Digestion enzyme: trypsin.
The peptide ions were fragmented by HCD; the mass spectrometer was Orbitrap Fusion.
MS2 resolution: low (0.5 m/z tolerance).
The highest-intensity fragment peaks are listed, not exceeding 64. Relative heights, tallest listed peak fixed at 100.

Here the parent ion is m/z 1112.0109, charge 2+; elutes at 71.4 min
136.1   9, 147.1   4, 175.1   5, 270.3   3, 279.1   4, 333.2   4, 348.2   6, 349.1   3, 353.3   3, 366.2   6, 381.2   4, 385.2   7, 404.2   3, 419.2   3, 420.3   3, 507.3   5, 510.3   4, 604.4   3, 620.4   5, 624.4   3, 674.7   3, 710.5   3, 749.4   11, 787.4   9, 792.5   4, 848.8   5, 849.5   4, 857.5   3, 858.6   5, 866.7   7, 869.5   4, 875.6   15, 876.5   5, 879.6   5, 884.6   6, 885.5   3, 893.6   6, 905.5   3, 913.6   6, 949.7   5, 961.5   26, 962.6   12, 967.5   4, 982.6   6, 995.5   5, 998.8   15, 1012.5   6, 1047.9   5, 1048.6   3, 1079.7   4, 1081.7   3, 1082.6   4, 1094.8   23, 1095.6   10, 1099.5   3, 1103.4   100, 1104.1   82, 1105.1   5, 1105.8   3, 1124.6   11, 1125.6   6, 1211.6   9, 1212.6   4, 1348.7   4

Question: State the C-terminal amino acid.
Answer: Arginine, written R.

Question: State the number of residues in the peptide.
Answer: 20 residues long.

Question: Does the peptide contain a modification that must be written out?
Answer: No, none to report.

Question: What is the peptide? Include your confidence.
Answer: QVGLENYAHSYPDELSGGMR
Match probability: 0.99
Other candidates: none found

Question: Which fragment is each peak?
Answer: 136.1 = Imm-Y | 175.1 = y1+ | 381.2 = b4-NH3+ | 420.3 = y4+ | 507.3 = y5+ | 510.3 = b5-NH3+ | 620.4 = y6+ | 624.4 = b6-NH3+ | 710.5 = y13++ | 749.4 = y7+ | 787.4 = b7-NH3+ | 857.5 = b8-H2O+ | 858.6 = b8-NH3+ | 875.6 = b8+ | 876.5 = b8+ isotope | 913.6 = y16++ | 961.5 = y9+ | 962.6 = y9+ isotope | 995.5 = b9-NH3+ | 998.8 = y18++ | 1012.5 = b9+ | 1081.7 = b10-H2O+ | 1082.6 = b10-NH3+ | 1099.5 = b10+ | 1103.4 = precursor-H2O++ | 1124.6 = y10+ | 1125.6 = y10+ isotope | 1211.6 = y11+ | 1212.6 = y11+ isotope | 1348.7 = y12+